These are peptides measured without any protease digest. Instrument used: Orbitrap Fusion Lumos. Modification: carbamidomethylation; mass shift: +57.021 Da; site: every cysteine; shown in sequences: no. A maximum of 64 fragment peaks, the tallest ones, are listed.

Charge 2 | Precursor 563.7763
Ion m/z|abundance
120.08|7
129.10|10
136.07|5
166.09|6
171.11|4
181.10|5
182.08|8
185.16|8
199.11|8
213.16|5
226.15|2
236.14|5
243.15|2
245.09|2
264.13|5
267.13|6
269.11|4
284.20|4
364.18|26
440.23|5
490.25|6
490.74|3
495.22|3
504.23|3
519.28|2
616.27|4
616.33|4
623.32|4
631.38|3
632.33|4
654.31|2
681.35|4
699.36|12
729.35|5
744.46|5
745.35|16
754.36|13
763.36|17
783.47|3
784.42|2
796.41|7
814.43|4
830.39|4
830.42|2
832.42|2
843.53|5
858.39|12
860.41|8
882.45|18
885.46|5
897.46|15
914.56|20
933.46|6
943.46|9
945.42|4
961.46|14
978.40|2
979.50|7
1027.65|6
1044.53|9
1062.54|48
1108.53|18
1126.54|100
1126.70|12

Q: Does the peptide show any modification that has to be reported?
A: Yes, it bears oxidation on M1.

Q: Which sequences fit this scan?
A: M[Oxidation]PKMKMPTF
Estimated probability: 99%

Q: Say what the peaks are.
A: 120.08 is imm(F), 166.09 is y1, 181.10 is b2-CH4SO, 245.09 is b2, 267.13 is y2, 364.18 is y3, 440.23 is b4-CH4SO, 490.25 is y8++, 495.22 is y4, 504.23 is b4, 519.28 is internal-KMKM, 616.33 is internal-PKMKM, 623.32 is y5, 632.33 is b5, 699.36 is b6-CH4SO, 745.35 is b6-H2O, 754.36 is y6, 763.36 is b6, 796.41 is b7-CH4SO, 832.42 is a7, 860.41 is b7, 882.45 is y7, 897.46 is b8-CH4SO, 933.46 is a8, 943.46 is b8-H2O, 961.46 is b8, 979.50 is y8, 1126.54 is prec

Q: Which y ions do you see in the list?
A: y1, y2, y3, y4, y5, y6, y7 and y8.

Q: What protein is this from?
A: Neuroblast differentiation-associated protein AHNAK (AHNAK, Q09666, Homo sapiens), residues 628 to 636.

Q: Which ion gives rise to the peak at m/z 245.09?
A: The identity of the m/z 245.09 peak is b2: the first 2 residues (MP), charge 1+.

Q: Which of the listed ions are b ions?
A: b2, b4, b5, b6, b7 and b8.